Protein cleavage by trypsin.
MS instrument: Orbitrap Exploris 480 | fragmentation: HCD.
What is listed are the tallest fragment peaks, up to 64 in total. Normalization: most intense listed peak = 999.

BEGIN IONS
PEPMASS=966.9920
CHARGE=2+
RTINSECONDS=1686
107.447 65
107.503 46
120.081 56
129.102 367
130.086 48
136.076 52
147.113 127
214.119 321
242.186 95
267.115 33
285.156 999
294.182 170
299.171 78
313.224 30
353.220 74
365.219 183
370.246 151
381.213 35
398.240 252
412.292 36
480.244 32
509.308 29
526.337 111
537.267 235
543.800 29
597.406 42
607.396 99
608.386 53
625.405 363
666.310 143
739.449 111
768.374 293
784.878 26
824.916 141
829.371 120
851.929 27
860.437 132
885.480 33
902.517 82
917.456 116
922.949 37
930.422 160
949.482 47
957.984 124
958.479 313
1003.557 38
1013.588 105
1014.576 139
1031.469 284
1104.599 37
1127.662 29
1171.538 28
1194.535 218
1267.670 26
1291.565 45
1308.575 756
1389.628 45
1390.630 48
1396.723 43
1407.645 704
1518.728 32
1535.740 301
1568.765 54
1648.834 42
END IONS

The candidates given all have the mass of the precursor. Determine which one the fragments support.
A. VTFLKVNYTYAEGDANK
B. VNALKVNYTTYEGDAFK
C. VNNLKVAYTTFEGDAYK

Which one? B, VNALKVNYTTYEGDAFK. b and y ions that find a matching peak: 2 for A, 31 for B and 13 for C.

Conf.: almost certain, 99%
Annotated peaks: immonium F 120.081, y1-18 129.102, y1-17 130.086, immonium Y 136.076, y1 147.113, b2 214.119, internal LK 242.186, b3 285.156, y2 294.182, internal NAL 299.171, internal ALK 313.224, y3 365.219, a4 370.246, b4-17 381.213, b4 398.240, internal ALKV 412.292, y4 480.244, b5-17 509.308, b5 526.337, y5 537.267, b10-18^2+ 543.800, a6 597.406, b6-18 607.396, b6 625.405, y6 666.310, b7 739.449, y13^2+ 768.374, b14^2+ 784.878, y14^2+ 824.916, y7 829.371, y15-17^2+ 851.929, y15^2+ 860.437, b8-17 885.480, b8 902.517, y16^2+ 917.456, y8 930.422, parent-18^2+ 957.984, parent-17^2+ 958.479, b9 1003.557, y9 1031.469, b10 1104.599, y10 1194.535, b11 1267.670, y11 1308.575, y12-18 1389.628, y12-17 1390.630, b12 1396.723, y12 1407.645, y13 1535.740, b14 1568.765, y14 1648.834